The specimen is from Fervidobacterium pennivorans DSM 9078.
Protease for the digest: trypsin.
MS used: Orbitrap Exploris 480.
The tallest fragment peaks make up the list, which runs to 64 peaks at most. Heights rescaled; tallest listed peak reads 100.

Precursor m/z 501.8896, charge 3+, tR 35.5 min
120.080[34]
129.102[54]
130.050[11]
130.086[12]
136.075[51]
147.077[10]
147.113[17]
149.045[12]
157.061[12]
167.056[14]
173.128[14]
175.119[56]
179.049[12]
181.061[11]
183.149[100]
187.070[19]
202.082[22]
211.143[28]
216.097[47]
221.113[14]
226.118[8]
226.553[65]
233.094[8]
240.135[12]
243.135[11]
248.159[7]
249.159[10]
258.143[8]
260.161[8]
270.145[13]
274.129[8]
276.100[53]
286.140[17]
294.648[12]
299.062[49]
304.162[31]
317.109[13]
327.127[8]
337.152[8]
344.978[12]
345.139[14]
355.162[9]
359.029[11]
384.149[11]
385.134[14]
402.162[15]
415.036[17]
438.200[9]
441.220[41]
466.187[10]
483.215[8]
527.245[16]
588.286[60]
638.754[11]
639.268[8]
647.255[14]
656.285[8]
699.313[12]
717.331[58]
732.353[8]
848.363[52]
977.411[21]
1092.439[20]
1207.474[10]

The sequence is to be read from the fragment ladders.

A neutral mass of 1502.647 Da follows from the precursor at m/z 501.8896 with charge 3+.

y series, reading in from the C-terminus, initial value water plus a proton (19.018):
y1 175.119: +156.101 = R
y2 304.162: +129.043 = E
y3 441.220: +137.058 = H
y4 588.286: +147.066 = F
y5 717.331: +129.045 = E
y6 848.363: +131.032 = M
y7 977.411: +129.048 = E
y8 1092.439: +115.028 = D
Going from the last y ion to the whole peptide (MH+): 411.22 = an unassigned stretch

b ladder, read from the N-terminal end, beginning with a proton (1.007):
b2 211.143: +210.136 = perhaps L/I + P (order unknown)
b(n) 527.245: +316.102 = an unassigned stretch
b(n) 656.285: +129.040 = E

From b 211.143, y 1092.439 and the neutral mass: 201.08 = perhaps N + S (order unknown)

These steps get as far as [210.136][201.08]DEMEFHER, leaving the gaps open.

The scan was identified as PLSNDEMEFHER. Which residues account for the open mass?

PL weighs 210.137, for the gap of 210.136.
SN weighs 201.075, for the gap of 201.08.
Total: 1502.646 Da calculated, 1502.647 Da from the precursor.

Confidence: 99%
Annotated peaks:
immonium F: 120.080
y1+: 175.119
a2+: 183.149
internal SN: 202.082
b2+: 211.143
y3++: 221.113
y4++: 294.648
y2+: 304.162
internal SND: 317.109
y3+: 441.220
b5+: 527.245
y4+: 588.286
y10-NH3++: 638.754
b6-NH3+: 639.268
y10++: 647.255
b6+: 656.285
y5-H2O+: 699.313
y5+: 717.331
y6+: 848.363
y7+: 977.411
y8+: 1092.439